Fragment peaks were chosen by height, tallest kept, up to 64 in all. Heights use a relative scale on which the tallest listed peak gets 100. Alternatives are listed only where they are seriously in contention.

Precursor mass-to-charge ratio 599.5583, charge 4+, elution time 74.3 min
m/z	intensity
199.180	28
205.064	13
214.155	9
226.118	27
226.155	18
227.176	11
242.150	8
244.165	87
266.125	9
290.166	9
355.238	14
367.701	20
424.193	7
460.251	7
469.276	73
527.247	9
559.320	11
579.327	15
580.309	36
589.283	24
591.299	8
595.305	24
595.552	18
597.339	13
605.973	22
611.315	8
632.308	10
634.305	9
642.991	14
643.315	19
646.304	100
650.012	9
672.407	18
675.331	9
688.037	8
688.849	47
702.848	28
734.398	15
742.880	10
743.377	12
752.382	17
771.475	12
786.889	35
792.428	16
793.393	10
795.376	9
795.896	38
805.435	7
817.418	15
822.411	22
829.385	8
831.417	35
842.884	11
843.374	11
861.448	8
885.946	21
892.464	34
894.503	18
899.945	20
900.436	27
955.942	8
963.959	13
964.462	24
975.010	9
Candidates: {"LLQLPNMTVENIVSAHQPQPK, carrying a calcium ion in place of two protons (+37.947 Da) at an undetermined site": 0.90}
From protein: Ubiquitin-associated protein 2 (Ubap2, Q91VX2) | Protein's organism: Mus musculus
Peaks accounted for: {"244.165": "y2+", "469.276": "y4+", "597.339": "y5+", "734.398": "y6+", "367.701": "y6++", "805.435": "y7+", "892.464": "y8+", "793.393": "y14++", "964.462": "y17++", "643.315": "y17+++", "227.176": "b2+", "355.238": "b3+", "899.945": "b16++", "963.959": "b17++", "226.155": "y2-H2O+", "580.309": "y5-NH3+", "955.942": "y17-NH3++", "199.180": "a2+", "595.305": "p-NH3++++", "424.193": "internal SAHQ", "595.552": "p-NH3++++ 13C"}

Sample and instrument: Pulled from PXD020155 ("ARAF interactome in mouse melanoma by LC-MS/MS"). The sample under study is from Mus musculus. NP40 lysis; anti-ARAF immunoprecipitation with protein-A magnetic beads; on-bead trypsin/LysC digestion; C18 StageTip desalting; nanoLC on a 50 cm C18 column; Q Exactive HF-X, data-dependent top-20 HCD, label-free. Recorded for this sample: strain: NRAS-mutated mouse melanoma cells; material: cultured melanoma cells; medium: HAM F-12 with 10% fetal bovine serum; extract: anti-ARAF immunoprecipitation, on-bead tryptic digest. Proteins were proteolysed with trypsin. Instrument and fragmentation method: Q Exactive HF-X, HCD.